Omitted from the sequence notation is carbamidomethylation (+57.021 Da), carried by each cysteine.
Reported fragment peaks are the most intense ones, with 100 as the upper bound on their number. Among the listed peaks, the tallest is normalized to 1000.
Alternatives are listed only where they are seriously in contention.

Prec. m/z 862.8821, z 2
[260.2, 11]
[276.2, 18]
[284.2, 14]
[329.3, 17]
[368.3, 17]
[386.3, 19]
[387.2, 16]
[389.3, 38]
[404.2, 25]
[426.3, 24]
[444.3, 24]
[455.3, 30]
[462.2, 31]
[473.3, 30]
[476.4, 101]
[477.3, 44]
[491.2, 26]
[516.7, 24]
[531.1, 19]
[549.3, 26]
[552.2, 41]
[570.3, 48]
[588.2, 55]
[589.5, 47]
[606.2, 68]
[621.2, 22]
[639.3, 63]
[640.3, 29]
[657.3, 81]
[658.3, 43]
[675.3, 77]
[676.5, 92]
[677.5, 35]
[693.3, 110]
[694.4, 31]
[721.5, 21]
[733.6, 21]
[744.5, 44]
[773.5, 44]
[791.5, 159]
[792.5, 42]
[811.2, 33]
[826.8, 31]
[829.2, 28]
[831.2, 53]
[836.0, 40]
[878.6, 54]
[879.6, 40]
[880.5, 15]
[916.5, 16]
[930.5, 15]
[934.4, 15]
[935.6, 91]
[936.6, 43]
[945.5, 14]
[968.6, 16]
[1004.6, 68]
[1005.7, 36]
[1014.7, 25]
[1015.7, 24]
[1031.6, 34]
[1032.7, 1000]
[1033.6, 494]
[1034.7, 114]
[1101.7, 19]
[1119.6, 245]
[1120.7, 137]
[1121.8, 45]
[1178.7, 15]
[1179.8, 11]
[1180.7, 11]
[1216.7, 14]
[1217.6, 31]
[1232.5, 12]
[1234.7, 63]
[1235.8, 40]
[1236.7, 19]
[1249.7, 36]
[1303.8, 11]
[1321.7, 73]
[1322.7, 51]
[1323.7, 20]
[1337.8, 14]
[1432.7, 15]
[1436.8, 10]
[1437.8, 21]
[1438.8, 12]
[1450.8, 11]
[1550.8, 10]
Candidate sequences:
* GSSGDSDSPGSS[Formyl]SLSLTR (confidence 0.80)
* GSSGDSDSPGSSS[Formyl]LSLTR (confidence 0.10)
The site of the modification is ambiguous.
Protein: SH3 and PX domain-containing protein 2A (SH3PXD2A, Q5TCZ1) | Residues: 637-654
Fragment ions for the first candidate: y10 = 1032.7, y10 isotope = 1033.6, y11 = 1119.6, y7 = 791.5, y11 isotope = 1120.7, b8 = 693.3, y4 = 476.4, y6 = 676.5, y9 = 935.6, b8-H2O = 675.3, y13 = 1321.7, b7 = 606.2, y12 = 1234.7, b7-H2O = 588.2, y8 = 878.6, y13 isotope = 1322.7, y5 = 589.5, y4 isotope = 477.3, y7-H2O = 773.5, y9 isotope = 936.6, y7 isotope = 792.5, y12 isotope = 1235.8, y3 = 389.3, y6 isotope = 677.5, b8 isotope = 694.4, y12-NH3 = 1217.6, b6-H2O = 473.3, b6 = 491.2, y10-H2O = 1014.7, b5 = 404.2, y2 = 276.2, b11 = 934.4

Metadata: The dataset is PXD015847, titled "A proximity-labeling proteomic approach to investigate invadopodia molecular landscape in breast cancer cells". This sample is of Homo sapiens origin. Sample details: strain: MDA-MB-231; material: cells; extract: avidin pulldown of biotinylated proteins. Proteolysis: trypsin. MS instrument: LTQ Orbitrap Velos. Fragment tolerance: 0.5 m/z.